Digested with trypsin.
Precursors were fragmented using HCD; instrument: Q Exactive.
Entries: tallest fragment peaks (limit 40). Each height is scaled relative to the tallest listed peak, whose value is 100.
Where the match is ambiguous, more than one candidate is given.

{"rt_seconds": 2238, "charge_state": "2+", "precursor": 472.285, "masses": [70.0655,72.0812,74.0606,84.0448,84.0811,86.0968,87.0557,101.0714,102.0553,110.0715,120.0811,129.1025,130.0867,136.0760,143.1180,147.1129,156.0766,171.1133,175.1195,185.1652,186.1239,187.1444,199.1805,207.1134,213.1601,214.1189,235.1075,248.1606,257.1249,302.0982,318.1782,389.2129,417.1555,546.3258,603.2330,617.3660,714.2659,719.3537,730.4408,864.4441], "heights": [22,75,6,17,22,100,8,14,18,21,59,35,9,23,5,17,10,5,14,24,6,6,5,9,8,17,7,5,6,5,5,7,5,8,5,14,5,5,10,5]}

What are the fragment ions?
147.1129 (y1 +K) | 248.1606 (y2 +T) | 546.3258 (y5 +GQL) | 617.3660 (y6 +A) | 730.4408 (y7 +L) | 214.1189 (b3 +GGV) | 129.1025 (y1-H2O) | 130.0867 (y1-NH3) | 87.0557 (a2) | 186.1239 (a3) | 185.1652 (int. VL-CO) | 213.1601 (int. VL) | 257.1249 (int. AGQ) | 72.0812 (imm(V)) | 74.0606 (imm(T)) | 84.0448 (imm(Q-NH3)) | 84.0811 (imm(K-NH3)) | 86.0968 (imm(L/I)) | 101.0714 (imm(Q))

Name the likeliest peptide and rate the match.
GGVLAGQLTK, probability 0.99